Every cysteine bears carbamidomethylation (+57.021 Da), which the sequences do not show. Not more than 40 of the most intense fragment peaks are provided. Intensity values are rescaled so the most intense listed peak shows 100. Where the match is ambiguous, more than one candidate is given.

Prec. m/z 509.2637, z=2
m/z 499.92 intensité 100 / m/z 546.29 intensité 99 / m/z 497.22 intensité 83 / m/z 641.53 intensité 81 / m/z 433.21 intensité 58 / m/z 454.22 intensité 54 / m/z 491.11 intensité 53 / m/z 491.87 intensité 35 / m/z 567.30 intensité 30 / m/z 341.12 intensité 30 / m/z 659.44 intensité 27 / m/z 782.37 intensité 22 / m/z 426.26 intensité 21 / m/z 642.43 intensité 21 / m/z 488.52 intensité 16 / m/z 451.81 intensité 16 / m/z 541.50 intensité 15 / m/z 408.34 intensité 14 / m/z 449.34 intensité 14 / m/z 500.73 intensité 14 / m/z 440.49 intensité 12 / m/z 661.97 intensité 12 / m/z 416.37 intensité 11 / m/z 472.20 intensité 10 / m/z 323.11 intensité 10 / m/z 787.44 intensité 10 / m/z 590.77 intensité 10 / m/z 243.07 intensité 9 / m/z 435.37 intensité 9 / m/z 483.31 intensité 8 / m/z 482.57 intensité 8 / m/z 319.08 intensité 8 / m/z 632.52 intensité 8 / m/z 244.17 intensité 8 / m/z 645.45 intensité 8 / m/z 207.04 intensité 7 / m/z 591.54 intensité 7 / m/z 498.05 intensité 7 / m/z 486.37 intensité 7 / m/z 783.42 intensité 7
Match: ETQILNDGK
Confidence in the match: 99%
Modified residues: none | Chemical formula: C42H72N12O17 | Precursor error: -1.0 ppm | Bond coverage: 5 of 8 | Source protein: Probable biofilm-surface layer protein B (bslB, P39632) | Organism: Bacillus subtilis | Measured neutral mass: 1016.513 Da
Peak identities:
m/z 499.92 intensité 100 <precursor-H2O++> / m/z 546.29 intensité 99 <y5> / m/z 497.22 intensité 83 <none> / m/z 641.53 intensité 81 <none> / m/z 433.21 intensité 58 <y4> / m/z 454.22 intensité 54 <b4-H2O> / m/z 491.11 intensité 53 <none> / m/z 491.87 intensité 35 <none> / m/z 567.30 intensité 30 <b5-H2O> / m/z 341.12 intensité 30 <b3-H2O> / m/z 659.44 intensité 27 <y6> / m/z 782.37 intensité 22 <none> / m/z 426.26 intensité 21 <none> / m/z 642.43 intensité 21 <none> / m/z 488.52 intensité 16 <none> / m/z 451.81 intensité 16 <none> / m/z 541.50 intensité 15 <none> / m/z 408.34 intensité 14 <none> / m/z 449.34 intensité 14 <none> / m/z 500.73 intensité 14 <none> / m/z 440.49 intensité 12 <none> / m/z 661.97 intensité 12 <none> / m/z 416.37 intensité 11 <none> / m/z 472.20 intensité 10 <b4> / m/z 323.11 intensité 10 <none> / m/z 787.44 intensité 10 <y7> / m/z 590.77 intensité 10 <none> / m/z 243.07 intensité 9 <none> / m/z 435.37 intensité 9 <none> / m/z 483.31 intensité 8 <none> / m/z 482.57 intensité 8 <none> / m/z 319.08 intensité 8 <y3> / m/z 632.52 intensité 8 <none> / m/z 244.17 intensité 8 <none> / m/z 645.45 intensité 8 <none> / m/z 207.04 intensité 7 <none> / m/z 591.54 intensité 7 <none> / m/z 498.05 intensité 7 <none> / m/z 486.37 intensité 7 <none> / m/z 783.42 intensité 7 <none>

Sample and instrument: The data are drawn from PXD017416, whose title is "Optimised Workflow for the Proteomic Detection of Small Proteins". The sample analysed here came from Bacillus subtilis subsp. subtilis str. 168. Sample details: strain: 168 trp+; material: cells (intracellular proteins); extract: Lys-C digest; method: LTQ Orbitrap Elite, CID. The data were collected using CID fragmentation. Low-resolution MS/MS; allow 0.5 m/z on fragment masses.